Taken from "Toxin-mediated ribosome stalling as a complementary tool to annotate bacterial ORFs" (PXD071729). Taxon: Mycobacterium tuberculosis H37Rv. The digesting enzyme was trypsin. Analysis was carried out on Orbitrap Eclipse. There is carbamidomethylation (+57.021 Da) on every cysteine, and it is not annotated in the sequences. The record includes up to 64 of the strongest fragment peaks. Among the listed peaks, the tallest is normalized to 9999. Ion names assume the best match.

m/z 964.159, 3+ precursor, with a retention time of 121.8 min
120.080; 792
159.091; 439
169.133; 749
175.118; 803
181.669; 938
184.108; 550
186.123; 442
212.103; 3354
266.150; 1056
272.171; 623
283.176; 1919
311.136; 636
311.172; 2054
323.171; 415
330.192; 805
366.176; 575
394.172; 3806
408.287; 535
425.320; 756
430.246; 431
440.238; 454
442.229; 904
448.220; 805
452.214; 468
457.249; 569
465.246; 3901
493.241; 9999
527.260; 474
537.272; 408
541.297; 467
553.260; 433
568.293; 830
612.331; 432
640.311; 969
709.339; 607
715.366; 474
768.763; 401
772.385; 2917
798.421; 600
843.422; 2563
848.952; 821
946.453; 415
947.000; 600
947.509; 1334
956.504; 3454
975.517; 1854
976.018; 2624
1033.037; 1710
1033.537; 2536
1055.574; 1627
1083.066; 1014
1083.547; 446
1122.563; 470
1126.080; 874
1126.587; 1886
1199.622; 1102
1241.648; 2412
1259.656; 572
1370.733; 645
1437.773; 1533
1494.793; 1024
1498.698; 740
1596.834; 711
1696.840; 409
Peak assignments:
m/z 120.080: immonium F
m/z 159.091: immonium W
m/z 175.118: y1
m/z 184.108: int(PN-CO)
m/z 212.103: int(PN)
m/z 311.172: int(PNV)
m/z 366.176: a4
m/z 394.172: b4
m/z 440.238: y3
m/z 448.220: int(NVFS)
m/z 465.246: a5
m/z 493.241: b5
m/z 568.293: y5
m/z 640.311: b6
m/z 709.339: b7-H2O
m/z 715.366: y6
m/z 772.385: y7
m/z 798.421: y15++
m/z 843.422: y8
m/z 848.952: y16++
m/z 947.000: y18++
m/z 947.509: y18++ M+1
m/z 956.504: y9
m/z 975.517: y19++
m/z 976.018: y19++ M+1
m/z 1033.037: y20++
m/z 1033.537: y20++ M+1
m/z 1055.574: y10
m/z 1126.080: y22++
m/z 1126.587: y22++ M+1
m/z 1199.622: y23++
m/z 1241.648: y11
m/z 1437.773: y13
m/z 1494.793: y14
Best candidate: [Gln->pyro-Glu]-QAPNVFSVDGPVTTGPVWVLAGFGAQHR
Confidence: confident
Other contenders: n/a
Protein: Polyketide synthase Pks13 (pks13, I6X8D2)
Position in protein: 697-724
Measured neutral mass: 2889.455 Da
Order taken from the database: Q1-N4, S7-V8, P11-V12, P16-V17, G24-A25, Q26-H27